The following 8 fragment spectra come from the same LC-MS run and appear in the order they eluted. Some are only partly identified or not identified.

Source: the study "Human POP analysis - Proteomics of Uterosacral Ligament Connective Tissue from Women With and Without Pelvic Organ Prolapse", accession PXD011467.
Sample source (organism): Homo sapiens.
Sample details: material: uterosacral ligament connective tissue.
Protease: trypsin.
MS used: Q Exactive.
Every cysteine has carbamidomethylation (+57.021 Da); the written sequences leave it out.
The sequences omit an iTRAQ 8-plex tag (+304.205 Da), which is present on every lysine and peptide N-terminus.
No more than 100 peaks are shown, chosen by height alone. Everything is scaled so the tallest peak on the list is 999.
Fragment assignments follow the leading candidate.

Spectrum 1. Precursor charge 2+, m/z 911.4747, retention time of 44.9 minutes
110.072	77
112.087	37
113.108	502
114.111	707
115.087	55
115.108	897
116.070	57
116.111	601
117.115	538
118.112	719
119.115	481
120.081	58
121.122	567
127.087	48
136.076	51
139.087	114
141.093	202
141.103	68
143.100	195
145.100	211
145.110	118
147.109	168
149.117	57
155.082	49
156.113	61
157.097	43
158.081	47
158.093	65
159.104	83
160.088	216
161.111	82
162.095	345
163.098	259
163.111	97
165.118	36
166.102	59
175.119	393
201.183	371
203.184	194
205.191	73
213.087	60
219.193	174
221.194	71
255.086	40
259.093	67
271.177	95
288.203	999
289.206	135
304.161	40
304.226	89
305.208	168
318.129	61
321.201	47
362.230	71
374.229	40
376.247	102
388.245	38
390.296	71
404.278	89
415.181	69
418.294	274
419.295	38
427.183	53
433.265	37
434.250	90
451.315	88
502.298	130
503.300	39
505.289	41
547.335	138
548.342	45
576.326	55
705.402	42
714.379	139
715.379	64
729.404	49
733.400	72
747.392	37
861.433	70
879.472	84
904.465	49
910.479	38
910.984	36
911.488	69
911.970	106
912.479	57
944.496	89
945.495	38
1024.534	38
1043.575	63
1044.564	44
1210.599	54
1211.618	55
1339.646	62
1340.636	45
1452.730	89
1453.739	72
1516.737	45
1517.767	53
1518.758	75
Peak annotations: 175.119 y1, 288.203 y2, 502.298 y4, 714.379 y6, 418.294 b1, 547.335 b2, 733.400 b4, 158.093 y1-NH3, 271.177 y2-NH3, 1210.599 y11-CH4SO, 1339.646 y12-CH4SO, 944.496 b6-CH4SO, 1043.575 b7-CH4SO, 427.183 int. PDVD, 112.087 R-NH3 immonium, 113.108 tag reporter, 114.111 tag reporter, 115.108 tag reporter, 116.111 tag reporter, 117.115 tag reporter, 118.112 tag reporter, 119.115 tag reporter, 121.122 tag reporter, 289.206 y2 M+1, 419.295 b1 M+1, 503.300 y4 M+1, 548.342 b2 M+1, 715.379 y6 M+1, 945.495 b6-CH4SO M+1
ID: IEGEM(+15.99)QVPDVDIR via the M+1 peak
Probability: 99%

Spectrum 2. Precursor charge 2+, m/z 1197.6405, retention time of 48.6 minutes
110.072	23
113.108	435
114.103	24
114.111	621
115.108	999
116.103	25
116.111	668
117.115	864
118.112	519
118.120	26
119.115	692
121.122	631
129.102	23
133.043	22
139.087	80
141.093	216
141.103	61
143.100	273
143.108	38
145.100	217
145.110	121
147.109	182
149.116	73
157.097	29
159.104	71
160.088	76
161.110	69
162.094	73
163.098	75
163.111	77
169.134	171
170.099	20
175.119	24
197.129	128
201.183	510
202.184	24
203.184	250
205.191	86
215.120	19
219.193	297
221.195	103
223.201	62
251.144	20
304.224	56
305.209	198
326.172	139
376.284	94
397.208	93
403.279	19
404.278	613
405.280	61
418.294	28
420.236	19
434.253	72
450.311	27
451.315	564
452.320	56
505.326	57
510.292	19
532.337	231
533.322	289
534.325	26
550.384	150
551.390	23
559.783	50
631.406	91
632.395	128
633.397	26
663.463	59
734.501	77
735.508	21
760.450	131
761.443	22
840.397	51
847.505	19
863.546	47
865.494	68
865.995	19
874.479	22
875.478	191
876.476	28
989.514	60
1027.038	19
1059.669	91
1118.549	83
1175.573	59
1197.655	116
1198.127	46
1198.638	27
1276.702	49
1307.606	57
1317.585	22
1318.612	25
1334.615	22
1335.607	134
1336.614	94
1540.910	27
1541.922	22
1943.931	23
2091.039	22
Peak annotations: 451.315 y1, 550.384 y2, 663.463 y3, 734.501 y4, 863.546 y5, 1059.669 y7, 1276.702 y9, 404.278 b1, 532.337 b2, 631.406 b3, 760.450 b4, 875.478 b5, 989.514 b6, 1118.549 b7, 1175.573 b8, 1335.607 b9, 1943.931 b15, 1317.585 b9-H2O, 376.284 a1, 1307.606 a9, 397.208 int. PVEA, 510.292 int. PVEAL, 133.043 C(cam) immonium, 305.209 cleaved tag, 113.108 tag reporter, 114.103 tag reporter, 114.111 tag reporter, 115.108 tag reporter, 116.103 tag reporter, 116.111 tag reporter, 117.115 tag reporter, 118.112 tag reporter, 118.120 tag reporter, 119.115 tag reporter, 121.122 tag reporter, 405.280 b1 M+1, 452.320 y1 M+1, 551.390 y2 M+1, 735.508 y4 M+1, 876.476 b5 M+1, 1336.614 b9 M+1
ID: VQVQ(+0.98)DNEGCPVEALVK
Probability: 65%
Could also be: VQ(+0.98)VQDNEGCPVEALVK 35%

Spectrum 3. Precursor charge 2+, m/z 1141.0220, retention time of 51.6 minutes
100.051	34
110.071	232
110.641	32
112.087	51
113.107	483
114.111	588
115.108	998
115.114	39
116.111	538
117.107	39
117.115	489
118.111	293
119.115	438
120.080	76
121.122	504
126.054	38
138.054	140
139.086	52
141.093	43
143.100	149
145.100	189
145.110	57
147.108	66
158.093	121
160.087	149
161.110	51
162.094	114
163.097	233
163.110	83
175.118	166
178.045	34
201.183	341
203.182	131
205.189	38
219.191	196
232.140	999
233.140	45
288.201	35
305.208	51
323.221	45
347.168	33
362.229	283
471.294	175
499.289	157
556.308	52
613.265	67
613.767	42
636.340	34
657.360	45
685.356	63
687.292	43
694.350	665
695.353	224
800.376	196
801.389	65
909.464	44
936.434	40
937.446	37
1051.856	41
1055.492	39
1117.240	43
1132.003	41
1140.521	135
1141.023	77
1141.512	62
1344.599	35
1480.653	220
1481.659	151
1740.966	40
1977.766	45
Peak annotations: 175.118 y1, 232.140 y2, 347.168 y3, 694.350 y6, 1055.492 y9, 1480.653 y12, 362.229 b1, 499.289 b2, 556.308 b3, 685.356 b4, 800.376 b5, 613.265 b8 2+, 158.093 y1-NH3, 471.294 a2, 657.360 a4, 1132.003 precursor-NH3 2+, 1140.521 precursor 2+, 110.071 H immonium, 112.087 R-NH3 immonium, 305.208 cleaved tag, 113.107 tag reporter, 114.111 tag reporter, 115.108 tag reporter, 115.114 tag reporter, 116.111 tag reporter, 117.107 tag reporter, 117.115 tag reporter, 118.111 tag reporter, 119.115 tag reporter, 121.122 tag reporter, 613.767 b8 2+ M+1, 695.353 y6 M+1, 1141.023 precursor 2+ M+1, 1481.659 y12 M+1
ID: GHGEDHCQFVDSFLDGR via the M+1 peak
Probability: 99%

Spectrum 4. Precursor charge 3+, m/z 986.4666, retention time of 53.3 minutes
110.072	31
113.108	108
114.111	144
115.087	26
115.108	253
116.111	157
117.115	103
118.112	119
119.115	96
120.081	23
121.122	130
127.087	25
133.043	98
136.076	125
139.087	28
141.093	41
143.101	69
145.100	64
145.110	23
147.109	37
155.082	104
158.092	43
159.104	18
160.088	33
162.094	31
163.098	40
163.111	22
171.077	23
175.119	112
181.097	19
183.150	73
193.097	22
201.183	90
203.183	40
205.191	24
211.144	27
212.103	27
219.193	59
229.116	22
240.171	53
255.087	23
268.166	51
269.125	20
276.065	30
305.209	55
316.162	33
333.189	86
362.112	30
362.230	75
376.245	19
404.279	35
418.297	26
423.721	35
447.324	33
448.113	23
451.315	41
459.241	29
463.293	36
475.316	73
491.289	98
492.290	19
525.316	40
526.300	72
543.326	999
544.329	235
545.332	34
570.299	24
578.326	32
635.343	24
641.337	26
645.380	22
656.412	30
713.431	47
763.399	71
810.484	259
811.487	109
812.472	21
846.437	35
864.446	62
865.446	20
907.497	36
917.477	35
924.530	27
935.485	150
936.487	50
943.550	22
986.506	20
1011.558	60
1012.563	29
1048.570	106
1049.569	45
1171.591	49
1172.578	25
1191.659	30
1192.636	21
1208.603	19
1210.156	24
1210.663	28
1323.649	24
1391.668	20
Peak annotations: 175.119 y1, 333.189 y3, 543.326 y5, 656.412 y6, 713.431 y7, 810.484 y8, 924.530 y9, 1011.558 y10, 1171.591 y11, 1391.668 y13, 491.289 b1, 578.326 b2, 635.343 b3, 763.399 b4, 864.446 b5, 935.485 b6, 1048.570 b7, 1208.603 b8, 1323.649 b9, 158.092 y1-NH3, 316.162 y3-NH3, 525.316 y5-H2O, 526.300 y5-NH3, 907.497 y9-NH3, 846.437 b5-H2O, 917.477 b6-H2O, 463.293 a1, 127.087 int. PG-CO, 155.082 int. PG, 183.150 int. IP-CO, 211.144 int. IP, 212.103 int. NP, 268.166 int. PGI, 269.125 int. NPG, 276.065 int. CD, 362.112 int. CSN, 448.113 int. CDN(+0.98)G, 133.043 C(cam) immonium, 136.076 Y immonium, 113.108 tag reporter, 114.111 tag reporter, 115.108 tag reporter, 116.111 tag reporter, 117.115 tag reporter, 118.112 tag reporter, 119.115 tag reporter, 121.122 tag reporter, 492.290 b1 M+1, 544.329 y5 M+1, 545.332 y5 M+2, 811.487 y8 M+1, 865.446 b5 M+1, 936.487 b6 M+1, 1012.563 y10 M+1, 1049.569 b7 M+1
ID: WSGQTAICDN(+0.98)GAGYCSNPGIPIGTR
Probability: 45%
Could also be: WSGQTAICDNGAGYCSNPGIPIGTR via the M+1 peak 45%

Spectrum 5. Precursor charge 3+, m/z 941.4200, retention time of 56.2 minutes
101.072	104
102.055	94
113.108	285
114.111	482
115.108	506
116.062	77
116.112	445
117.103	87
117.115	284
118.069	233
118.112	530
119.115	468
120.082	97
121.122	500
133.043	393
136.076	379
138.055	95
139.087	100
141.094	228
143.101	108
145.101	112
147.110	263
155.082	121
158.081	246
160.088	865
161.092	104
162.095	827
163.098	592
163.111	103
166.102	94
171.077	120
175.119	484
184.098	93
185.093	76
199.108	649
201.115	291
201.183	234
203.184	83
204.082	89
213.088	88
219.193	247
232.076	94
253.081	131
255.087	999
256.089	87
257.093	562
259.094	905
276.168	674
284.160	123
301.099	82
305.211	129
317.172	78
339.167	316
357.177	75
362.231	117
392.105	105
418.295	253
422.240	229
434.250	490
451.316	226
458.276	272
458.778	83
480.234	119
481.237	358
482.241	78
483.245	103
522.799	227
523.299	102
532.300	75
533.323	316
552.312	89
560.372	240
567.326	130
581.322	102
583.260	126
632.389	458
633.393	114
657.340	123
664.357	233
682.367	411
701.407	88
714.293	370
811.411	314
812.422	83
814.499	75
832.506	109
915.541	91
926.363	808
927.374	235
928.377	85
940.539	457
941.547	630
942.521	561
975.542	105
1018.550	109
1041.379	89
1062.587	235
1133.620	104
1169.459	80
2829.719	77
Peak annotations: 175.119 y1, 276.168 y2, 714.293 y5, 926.363 y7, 1041.379 y8, 1169.459 y10, 434.250 b1, 533.323 b2, 632.389 b3, 832.506 b5, 1062.587 b7, 1133.620 b8, 701.407 b4-H2O, 814.499 b5-H2O, 915.541 b6-H2O, 392.105 int. ACC, 102.055 E immonium, 133.043 C(cam) immonium, 136.076 Y immonium, 305.211 cleaved tag, 113.108 tag reporter, 114.111 tag reporter, 115.108 tag reporter, 116.112 tag reporter, 117.103 tag reporter, 117.115 tag reporter, 118.112 tag reporter, 119.115 tag reporter, 121.122 tag reporter, 633.393 b3 M+1, 927.374 y7 M+1, 928.377 y7 M+2
ID: EVVSLTEACCAEGADPDCYDTR
Probability: 90%

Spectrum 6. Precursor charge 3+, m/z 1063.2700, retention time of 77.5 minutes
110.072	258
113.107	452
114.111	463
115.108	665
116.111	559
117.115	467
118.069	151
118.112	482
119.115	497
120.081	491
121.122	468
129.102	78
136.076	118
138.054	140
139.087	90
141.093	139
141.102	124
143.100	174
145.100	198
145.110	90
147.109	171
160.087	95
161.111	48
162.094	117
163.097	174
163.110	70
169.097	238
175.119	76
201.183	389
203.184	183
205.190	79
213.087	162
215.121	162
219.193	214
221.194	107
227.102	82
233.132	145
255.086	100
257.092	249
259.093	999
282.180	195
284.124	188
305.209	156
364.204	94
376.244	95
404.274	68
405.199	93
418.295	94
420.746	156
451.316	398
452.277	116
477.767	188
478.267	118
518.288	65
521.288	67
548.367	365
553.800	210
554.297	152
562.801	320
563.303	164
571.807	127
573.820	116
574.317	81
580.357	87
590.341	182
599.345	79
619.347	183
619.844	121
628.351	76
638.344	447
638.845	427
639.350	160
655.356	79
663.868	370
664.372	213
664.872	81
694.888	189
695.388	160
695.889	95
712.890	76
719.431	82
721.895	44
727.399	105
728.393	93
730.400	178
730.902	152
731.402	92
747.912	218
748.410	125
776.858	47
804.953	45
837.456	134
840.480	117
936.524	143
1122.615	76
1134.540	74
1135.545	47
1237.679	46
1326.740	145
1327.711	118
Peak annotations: 451.316 y1, 580.357 y2, 837.456 y4, 936.524 y5, 1122.615 y7, 376.244 b1, 590.341 b3, 727.399 b4, 364.204 b4 2+, 840.480 b5, 420.746 b5 2+, 477.767 b6 2+, 521.288 b7 2+, 571.807 b8 2+, 628.351 b9 2+, 1326.740 b10, 663.868 b10 2+, 747.912 b12 2+, 638.344 y9-NH3 2+, 562.801 b8-H2O 2+, 1237.679 b9-H2O, 619.347 b9-H2O 2+, 655.356 b10-NH3 2+, 282.180 int. IAP, 110.072 H immonium, 305.209 cleaved tag, 113.107 tag reporter, 114.111 tag reporter, 115.108 tag reporter, 116.111 tag reporter, 117.115 tag reporter, 118.112 tag reporter, 119.115 tag reporter, 121.122 tag reporter, 478.267 b6 2+ M+1, 563.303 b8-H2O 2+ M+1, 619.844 b9-H2O 2+ M+1, 638.845 y9-NH3 2+ M+1, 639.350 y9-NH3 2+ M+2, 664.372 b10 2+ M+1, 664.872 b10 2+ M+2, 748.410 b12 2+ M+1
ID: AVDHINSTIAPALISSGLSVVEQEK via the M+1 peak
Probability: 99%

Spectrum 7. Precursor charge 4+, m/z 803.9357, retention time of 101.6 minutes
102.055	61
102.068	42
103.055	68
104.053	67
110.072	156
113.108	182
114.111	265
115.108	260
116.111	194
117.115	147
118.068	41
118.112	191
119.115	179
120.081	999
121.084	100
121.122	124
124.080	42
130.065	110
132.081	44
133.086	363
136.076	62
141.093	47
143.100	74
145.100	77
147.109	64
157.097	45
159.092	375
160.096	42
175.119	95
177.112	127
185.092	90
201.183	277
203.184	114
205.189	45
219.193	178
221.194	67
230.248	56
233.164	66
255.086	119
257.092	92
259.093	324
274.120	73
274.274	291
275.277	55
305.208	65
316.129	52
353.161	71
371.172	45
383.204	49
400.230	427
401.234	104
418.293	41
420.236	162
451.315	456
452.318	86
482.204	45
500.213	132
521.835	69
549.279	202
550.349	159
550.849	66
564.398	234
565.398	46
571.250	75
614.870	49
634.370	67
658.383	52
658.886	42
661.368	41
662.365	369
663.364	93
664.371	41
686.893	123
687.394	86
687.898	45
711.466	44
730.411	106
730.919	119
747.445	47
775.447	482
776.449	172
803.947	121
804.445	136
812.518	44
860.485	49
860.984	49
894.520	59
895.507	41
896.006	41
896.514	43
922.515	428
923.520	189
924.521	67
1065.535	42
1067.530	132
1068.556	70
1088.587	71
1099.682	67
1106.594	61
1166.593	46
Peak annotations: 175.119 y1, 400.230 y4, 521.835 y7 2+, 1099.682 y8, 550.349 y8 2+, 614.870 y9 2+, 658.383 y10 2+, 686.893 y11 2+, 730.411 y12 2+, 860.485 y14 2+, 420.236 b1, 549.279 b2, 662.365 b3, 775.447 b4, 922.515 b5, 1106.594 b7, 383.204 y4-NH3, 1088.587 b7-H2O, 634.370 a3, 894.520 a5, 353.161 int. PSW-H2O, 371.172 int. PSW, 500.213 int. PSWE, 571.250 int. PSWEA, 102.055 E immonium, 159.092 W immonium, 113.108 tag reporter, 114.111 tag reporter, 115.108 tag reporter, 116.111 tag reporter, 117.115 tag reporter, 118.112 tag reporter, 119.115 tag reporter, 121.122 tag reporter, 160.096 W immonium M+1, 401.234 y4 M+1, 550.849 y8 2+ M+1, 658.886 y10 2+ M+1, 663.364 b3 M+1, 664.371 b3 M+2, 687.394 y11 2+ M+1, 687.898 y11 2+ M+2, 730.919 y12 2+ M+1, 776.449 b4 M+1, 860.984 y14 2+ M+1, 923.520 b5 M+1, 924.521 b5 M+2
ID: DELLFPSWEALFSGSEGPLKPGAR via the M+1 peak
Probability: 99%

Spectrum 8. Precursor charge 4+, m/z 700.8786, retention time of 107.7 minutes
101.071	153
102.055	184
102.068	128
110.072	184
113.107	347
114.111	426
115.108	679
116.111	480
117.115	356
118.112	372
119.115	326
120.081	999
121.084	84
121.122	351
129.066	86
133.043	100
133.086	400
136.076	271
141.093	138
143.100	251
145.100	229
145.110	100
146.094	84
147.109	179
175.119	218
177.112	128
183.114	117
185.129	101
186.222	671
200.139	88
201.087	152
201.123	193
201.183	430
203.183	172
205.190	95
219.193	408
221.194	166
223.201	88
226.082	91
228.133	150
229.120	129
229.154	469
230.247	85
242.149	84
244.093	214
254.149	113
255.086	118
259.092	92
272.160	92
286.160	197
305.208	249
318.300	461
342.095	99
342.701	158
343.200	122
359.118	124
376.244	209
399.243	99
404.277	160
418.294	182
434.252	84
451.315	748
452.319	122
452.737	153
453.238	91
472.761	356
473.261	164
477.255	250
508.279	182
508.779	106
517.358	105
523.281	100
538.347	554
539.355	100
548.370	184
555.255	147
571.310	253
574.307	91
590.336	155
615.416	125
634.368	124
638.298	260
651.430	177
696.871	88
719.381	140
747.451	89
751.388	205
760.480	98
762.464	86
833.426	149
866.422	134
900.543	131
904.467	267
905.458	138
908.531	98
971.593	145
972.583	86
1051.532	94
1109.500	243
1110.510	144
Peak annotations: 451.315 y1, 538.347 y2, 651.430 y3, 908.531 y5, 376.244 b1, 523.281 b2, 638.298 b3, 751.388 b4, 866.422 b5, 1109.500 b7, 762.464 y4-NH3, 574.307 b3-CH4SO, 101.071 Q immonium, 102.055 E immonium, 305.208 cleaved tag, 113.107 tag reporter, 114.111 tag reporter, 115.108 tag reporter, 116.111 tag reporter, 117.115 tag reporter, 118.112 tag reporter, 119.115 tag reporter, 121.122 tag reporter, 452.319 y1 M+1, 539.355 y2 M+1, 1110.510 b7 M+1
ID: AM(+15.99)DLDQDVLSALAEVEQLSK via the M+1 peak
Probability: 90%